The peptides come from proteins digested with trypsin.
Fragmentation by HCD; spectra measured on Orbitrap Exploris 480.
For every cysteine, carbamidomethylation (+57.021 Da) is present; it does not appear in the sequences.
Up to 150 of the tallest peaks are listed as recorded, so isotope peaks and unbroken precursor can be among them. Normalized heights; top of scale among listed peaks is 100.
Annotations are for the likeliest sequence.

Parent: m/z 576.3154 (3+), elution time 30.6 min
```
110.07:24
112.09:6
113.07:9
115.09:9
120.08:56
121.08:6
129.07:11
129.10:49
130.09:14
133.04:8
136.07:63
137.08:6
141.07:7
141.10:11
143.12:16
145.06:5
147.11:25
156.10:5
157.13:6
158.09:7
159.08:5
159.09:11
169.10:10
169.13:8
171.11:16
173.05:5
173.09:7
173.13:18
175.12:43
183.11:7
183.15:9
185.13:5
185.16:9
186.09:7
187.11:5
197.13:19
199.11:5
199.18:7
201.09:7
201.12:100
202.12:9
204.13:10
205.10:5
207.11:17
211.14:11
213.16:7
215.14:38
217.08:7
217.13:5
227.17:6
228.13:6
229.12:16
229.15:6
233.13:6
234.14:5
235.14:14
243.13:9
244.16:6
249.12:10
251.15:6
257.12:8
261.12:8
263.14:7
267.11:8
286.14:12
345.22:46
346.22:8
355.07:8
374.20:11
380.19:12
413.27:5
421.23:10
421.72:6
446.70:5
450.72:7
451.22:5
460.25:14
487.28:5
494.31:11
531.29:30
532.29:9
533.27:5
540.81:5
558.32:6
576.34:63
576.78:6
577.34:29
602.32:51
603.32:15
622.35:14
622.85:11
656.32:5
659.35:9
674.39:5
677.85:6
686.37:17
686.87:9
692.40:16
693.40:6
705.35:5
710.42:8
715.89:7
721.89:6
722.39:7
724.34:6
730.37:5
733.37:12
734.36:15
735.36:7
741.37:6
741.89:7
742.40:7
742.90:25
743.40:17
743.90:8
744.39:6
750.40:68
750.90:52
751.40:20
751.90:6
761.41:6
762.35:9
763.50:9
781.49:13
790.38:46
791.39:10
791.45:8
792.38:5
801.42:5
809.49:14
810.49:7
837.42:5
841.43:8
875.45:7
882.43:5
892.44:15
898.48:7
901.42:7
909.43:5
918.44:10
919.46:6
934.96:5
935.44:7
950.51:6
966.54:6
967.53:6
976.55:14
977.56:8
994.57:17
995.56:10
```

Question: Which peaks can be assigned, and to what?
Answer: y1 175.12, y3 345.22, y4 460.25, y5 531.29, y6 602.32, y7 733.37, y8 790.38, y9 918.44, y14++ 742.90, b2 243.13, b6 710.42, b7 809.49, b9 994.57, y1-NH3 158.09, y9-NH3 901.42, y9-H2O++ 450.72, y13-NH3++ 677.85, b4-H2O 494.31, b6-H2O 692.40, b9-H2O 976.55, a2 215.14, a7 781.49, int DGI 286.14, R-NH3 immonium 112.09, y3 M+1 346.22, y9-H2O++ M+1 451.22, y5 M+1 532.29, y6 M+1 603.32, b6-H2O M+1 693.40, y14++ M+1 743.40, y14++ M+2 743.90, y8 M+1 791.39, y8 M+2 792.38, b7 M+1 810.49, b9-H2O M+1 977.56, b9 M+1 995.56

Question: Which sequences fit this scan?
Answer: EIIRPTVQGMAADGIR
Match confidence: almost certain

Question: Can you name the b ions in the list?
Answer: b2, b6, b7 and b9.

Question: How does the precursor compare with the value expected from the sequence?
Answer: Theoretical m/z = 576.3138, thus error = +2.8 ppm.